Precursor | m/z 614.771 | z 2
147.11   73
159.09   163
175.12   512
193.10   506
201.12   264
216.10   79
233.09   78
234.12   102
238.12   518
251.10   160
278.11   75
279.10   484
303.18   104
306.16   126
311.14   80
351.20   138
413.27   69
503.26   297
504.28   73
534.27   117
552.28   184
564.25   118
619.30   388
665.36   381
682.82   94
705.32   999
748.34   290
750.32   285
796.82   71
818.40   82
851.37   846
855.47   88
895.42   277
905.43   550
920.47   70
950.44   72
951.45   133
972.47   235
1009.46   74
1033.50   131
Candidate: YDVTWEEMR
Est. probability: 99%
Other candidates: none found
Explained intensity: 29%
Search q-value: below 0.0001
Source protein: ER membrane protein complex subunit 2 (Emc2, Q9CRD2)
Residues: 8-16
Peaks accounted for: 159.09 (imm W), 175.12 (y1), 251.10 (a2), 279.10 (b2), 306.16 (y2), 564.25 (y4), 750.32 (y5), 851.37 (y6), 950.44 (y7)

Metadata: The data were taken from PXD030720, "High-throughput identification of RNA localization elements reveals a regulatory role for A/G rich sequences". The sample derives from Mus musculus. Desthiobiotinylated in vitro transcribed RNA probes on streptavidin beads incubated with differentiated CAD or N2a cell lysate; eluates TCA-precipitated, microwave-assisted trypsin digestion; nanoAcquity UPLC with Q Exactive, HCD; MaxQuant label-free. Recorded for this sample: material: RNA pull-down eluate from differentiated neuronal cell lysate; extract: desthiobiotinylated RNA affinity purification. Proteins were digested with trypsin. The measurements were made on Q Exactive HF. Fragment m/z values are singly charged equivalents where a charge could be assigned, and as recorded otherwise.